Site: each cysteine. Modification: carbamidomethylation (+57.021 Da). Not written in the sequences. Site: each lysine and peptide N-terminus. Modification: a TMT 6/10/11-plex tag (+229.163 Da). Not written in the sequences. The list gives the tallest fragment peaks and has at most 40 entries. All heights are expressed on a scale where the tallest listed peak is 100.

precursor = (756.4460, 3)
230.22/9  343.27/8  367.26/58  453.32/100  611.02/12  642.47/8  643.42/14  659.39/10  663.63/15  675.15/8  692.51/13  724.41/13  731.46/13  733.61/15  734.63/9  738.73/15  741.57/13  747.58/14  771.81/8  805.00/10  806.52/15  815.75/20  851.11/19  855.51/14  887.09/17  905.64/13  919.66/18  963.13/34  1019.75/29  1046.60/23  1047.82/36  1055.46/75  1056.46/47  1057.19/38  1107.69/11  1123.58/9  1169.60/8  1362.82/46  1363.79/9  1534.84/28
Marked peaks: 733.61 y2 +KK; 367.26 y2++; 905.64 y4 +GD; 453.32 y4++; 1107.69 y6 +SD; 611.02 y7++ +L; 675.15 y8++ +Q; 731.46 y9++ +L; 805.00 y10++ +F; 855.51 y11++ +T; 963.13 y13++ +SQ; 343.27 b1 +L; 659.39 b4 +SQT; 806.52 b5 +F; 1047.82 b7 +LQ; 1362.82 b10 +LSD; 1534.84 b12 +GD; 919.66 b6 or y12++; 1363.79 b10 isotope
Proposed peptide: LSQTFLQLSDGDKK (almost certain)
PTMs: only the fixed ones | Molecular formula: C93[13C]12H174N21[15N]3O30 | Monoisotopic mass: 2266.3141 Da | Explained intensity: 52% | Cleavages seen: 9 of 13 | From protein: Dedicator of cytokinesis protein 2 (DOCK2, Q92608) | Position in protein: 1783-1796 | Organism: Homo sapiens | Order not shown by the fragments: S2-Q3, S9-D10, G11-D12

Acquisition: The biological source of the sample is Homo sapiens. Recorded for this sample: run type: fraction series; strain: Jurkat; material: cells; health: T-cell acute lymphoblastic leukemia cell line; time: 4 hours; tmt channels: vehicle (DMSO) x3, ALV1 1 µM, ALV2 1 µM; fraction: 10. Peptides were produced with trypsin as the protease. The peptide ions were fragmented by CID; the mass spectrometer was Orbitrap Fusion Lumos. Fragments were measured at unit resolution, so match them within 0.5 m/z.